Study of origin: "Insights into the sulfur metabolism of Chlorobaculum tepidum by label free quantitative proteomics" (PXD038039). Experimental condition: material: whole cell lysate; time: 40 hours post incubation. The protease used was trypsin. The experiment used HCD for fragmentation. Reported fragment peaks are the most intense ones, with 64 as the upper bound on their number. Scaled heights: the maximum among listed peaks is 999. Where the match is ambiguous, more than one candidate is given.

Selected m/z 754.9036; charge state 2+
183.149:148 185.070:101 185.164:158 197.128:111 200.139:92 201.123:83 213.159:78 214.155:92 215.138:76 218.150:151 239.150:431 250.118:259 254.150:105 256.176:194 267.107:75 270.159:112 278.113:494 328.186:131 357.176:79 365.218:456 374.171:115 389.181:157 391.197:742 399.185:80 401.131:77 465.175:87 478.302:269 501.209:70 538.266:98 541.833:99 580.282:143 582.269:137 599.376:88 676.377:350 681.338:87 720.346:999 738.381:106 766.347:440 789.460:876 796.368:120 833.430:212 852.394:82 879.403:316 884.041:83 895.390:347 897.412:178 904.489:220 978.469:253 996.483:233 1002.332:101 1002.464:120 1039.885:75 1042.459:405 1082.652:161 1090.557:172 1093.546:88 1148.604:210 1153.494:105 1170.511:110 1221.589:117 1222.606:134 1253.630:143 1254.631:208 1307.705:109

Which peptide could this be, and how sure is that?
1. VRYWDLPYQIR - 99%

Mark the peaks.
  676.377 y5
  789.460 y6
  904.489 y7
  1090.557 y8
  1253.630 y9
  256.176 b2
  720.346 b5
  833.430 b6
  1093.546 b8
  239.150 b2-NH3
  538.266 b8-H2O 2+
  389.181 PYQ internal
  465.175 YWD internal
  1254.631 y9 M+1
Another precursor seems to contribute: ALEHMVDTVVQFEGENYQR [z=3] - y4 580.282, b5 582.269, b6 681.338, y6 766.347, b7 796.368, y7 895.390, b8 897.412, b9 996.483, y8 1042.459, y9 1170.511